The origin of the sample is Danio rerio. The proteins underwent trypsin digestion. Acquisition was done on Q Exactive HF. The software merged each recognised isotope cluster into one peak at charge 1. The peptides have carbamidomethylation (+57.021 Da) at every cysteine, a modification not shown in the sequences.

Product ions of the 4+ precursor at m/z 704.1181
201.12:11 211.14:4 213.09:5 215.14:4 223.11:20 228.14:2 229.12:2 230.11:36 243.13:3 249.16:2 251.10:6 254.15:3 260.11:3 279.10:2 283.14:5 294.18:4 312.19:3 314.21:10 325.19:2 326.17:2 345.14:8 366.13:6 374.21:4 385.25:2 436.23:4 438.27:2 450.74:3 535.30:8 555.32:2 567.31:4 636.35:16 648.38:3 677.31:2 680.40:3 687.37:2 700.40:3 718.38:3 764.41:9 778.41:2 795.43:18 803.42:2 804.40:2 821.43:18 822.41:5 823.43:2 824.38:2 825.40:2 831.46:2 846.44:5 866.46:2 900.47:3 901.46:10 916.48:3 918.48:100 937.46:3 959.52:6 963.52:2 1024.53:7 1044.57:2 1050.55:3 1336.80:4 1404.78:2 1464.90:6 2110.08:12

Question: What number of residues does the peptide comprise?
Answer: Peptide length = 24 residues.

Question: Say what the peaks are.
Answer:
y3: 436.23
y4: 535.30
y5: 636.35
y6: 764.41
y7: 821.43
y8: 918.48
y12: 1404.78
b2: 251.10
b3: 366.13
b6: 677.31
b7: 824.38
b8: 937.46
y7-H2O: 803.42
y7-NH3: 804.40
y8-H2O: 900.47
y8-NH3: 901.46
y8-H2O(2+): 450.74
y15-NH3(2+): 866.46
a2: 223.11
int(TV): 201.12
int(PL): 211.14
int(DP): 213.09
int(LT): 215.14
int(QT): 230.11
int(YD): 279.10
int(PGQ): 283.14
int(PLT-H2O): 294.18
int(PLT): 312.19
int(DPL): 326.17
int(QTD): 345.14
int(PIY): 374.21

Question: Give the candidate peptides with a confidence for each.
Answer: SYDPLTFIQTDKPIYIPGQTVNFR, probability 99%